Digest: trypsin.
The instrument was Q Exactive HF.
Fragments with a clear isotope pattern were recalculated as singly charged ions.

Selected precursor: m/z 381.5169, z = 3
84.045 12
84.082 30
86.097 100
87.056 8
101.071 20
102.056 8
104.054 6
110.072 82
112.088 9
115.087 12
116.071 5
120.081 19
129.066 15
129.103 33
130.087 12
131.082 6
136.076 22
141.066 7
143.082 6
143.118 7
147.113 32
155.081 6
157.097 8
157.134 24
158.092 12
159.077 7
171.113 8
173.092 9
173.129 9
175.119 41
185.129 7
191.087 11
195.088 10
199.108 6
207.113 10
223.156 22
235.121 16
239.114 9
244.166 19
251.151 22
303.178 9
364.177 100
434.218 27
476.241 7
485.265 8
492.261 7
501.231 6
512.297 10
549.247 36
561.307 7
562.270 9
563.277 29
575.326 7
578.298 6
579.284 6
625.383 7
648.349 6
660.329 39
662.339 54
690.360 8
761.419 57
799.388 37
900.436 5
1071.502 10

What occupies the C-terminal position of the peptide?
R (arginine).

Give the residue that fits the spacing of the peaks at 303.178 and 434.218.
A residue mass of 131.040, that of methionine (M), matches the observed gap of 131.040.

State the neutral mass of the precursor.
It comes to 1141.529 Da, via (m/z − 1.00728) × 3.

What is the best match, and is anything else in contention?
AGNTHIDMAGR, high

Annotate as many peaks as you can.
| m/z | ion |
|---|---|
| 86.097 | L/I immonium |
| 110.072 | H immonium |
| 175.119 | y1 |
| 799.388 | y7 |
| 549.247 | y5 |
| 434.218 | y4 |
| 101.071 | a2 |
| 129.066 | b2 |
| 158.092 | y1-NH3 |
| 1071.502 | y10 |
| 112.088 | R-NH3 immonium |
| 303.178 | y3 |
| 87.056 | N immonium |
| 104.054 | M immonium |
| 900.436 | y8 |